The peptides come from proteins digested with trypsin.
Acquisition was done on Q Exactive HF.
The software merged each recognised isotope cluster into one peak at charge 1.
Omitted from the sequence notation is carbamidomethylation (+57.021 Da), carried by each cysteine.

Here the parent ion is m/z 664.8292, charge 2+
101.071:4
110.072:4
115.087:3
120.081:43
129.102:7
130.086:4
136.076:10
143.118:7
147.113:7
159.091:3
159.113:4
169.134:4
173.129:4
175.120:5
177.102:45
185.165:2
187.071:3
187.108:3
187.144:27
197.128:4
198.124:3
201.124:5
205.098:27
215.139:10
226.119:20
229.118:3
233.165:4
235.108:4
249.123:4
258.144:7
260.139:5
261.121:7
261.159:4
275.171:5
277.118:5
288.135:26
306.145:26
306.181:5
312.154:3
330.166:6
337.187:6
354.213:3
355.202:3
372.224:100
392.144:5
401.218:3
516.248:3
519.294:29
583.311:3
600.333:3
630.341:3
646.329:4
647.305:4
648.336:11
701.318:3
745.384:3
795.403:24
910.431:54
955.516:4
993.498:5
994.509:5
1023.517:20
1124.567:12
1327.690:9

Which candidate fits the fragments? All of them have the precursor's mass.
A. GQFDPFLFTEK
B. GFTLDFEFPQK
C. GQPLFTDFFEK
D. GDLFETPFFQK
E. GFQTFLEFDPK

Final answer: B, GFTLDFEFPQK. Tally of matched b and y ions: 1 for A, 11 for B, 1 for C, 2 for D and 3 for E.

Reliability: high
Labelled peaks:
101.071 → imm Q
120.081 → imm F
129.102 → y1-H2O
130.086 → y1-NH3
147.113 → y1
177.102 → a2
187.144 → int. TL-CO
197.128 → int. TL-H2O
198.124 → int. PQ-CO
201.124 → int. LD-CO
205.098 → b2
215.139 → int. TL
226.119 → int. PQ
229.118 → int. LD
249.123 → int. FT
258.144 → y2-NH3
275.171 → y2
277.118 → int. FE
288.135 → b3-H2O
306.145 → b3
312.154 → int. TLD-H2O
330.166 → int. TLD
354.213 → y3-H2O
355.202 → y3-NH3
372.224 → y3
392.144 → int. DFE
401.218 → b4-H2O
516.248 → b5-H2O
519.294 → y4
648.336 → y5
795.403 → y6
910.431 → y7
1023.517 → y8
1124.567 → y9